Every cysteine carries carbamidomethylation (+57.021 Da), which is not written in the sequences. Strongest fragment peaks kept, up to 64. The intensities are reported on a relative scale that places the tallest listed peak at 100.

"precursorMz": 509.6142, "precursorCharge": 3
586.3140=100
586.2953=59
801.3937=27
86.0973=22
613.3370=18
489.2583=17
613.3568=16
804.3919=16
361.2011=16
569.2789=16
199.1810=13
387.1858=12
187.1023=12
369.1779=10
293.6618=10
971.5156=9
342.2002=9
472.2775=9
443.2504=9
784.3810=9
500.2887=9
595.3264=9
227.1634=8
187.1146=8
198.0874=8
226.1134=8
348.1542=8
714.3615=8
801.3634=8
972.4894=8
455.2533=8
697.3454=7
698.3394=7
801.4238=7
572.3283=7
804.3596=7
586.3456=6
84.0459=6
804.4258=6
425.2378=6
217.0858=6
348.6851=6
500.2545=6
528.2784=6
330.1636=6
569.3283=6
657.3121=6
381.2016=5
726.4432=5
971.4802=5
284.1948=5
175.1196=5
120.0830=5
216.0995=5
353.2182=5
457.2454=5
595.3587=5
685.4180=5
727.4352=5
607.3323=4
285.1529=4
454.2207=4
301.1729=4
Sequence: LLDTIGISQPQWR
Certainty: 99%
Modified residues: none | Elemental formula: C69H111N19O20 | Monoisotopic mass: 1525.8253 Da | Bonds covered: 10 of 12 | Observed mass: 1525.821 Da
Ions assigned:
  84.05 imm. Q-NH3
  86.10 imm. L/I
  175.12 y1
  198.09 int SQ-H2O
  199.18 a2
  216.10 int SQ
  293.66 y4^2
  342.20 b3
  361.20 y2
  387.19 int DTIG
  425.24 b4-H2O
  443.25 b4
  489.26 y3
  569.28 y4-NH3
  586.31 y4
  613.36 b6
  697.35 y5-NH3
  714.36 y5
  726.44 b7
  784.38 y6-NH3
  801.39 y6
  971.52 y8

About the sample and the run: Sampled organism(s): Homo sapiens. Cleavage enzyme: trypsin. MS used: TripleTOF 5600.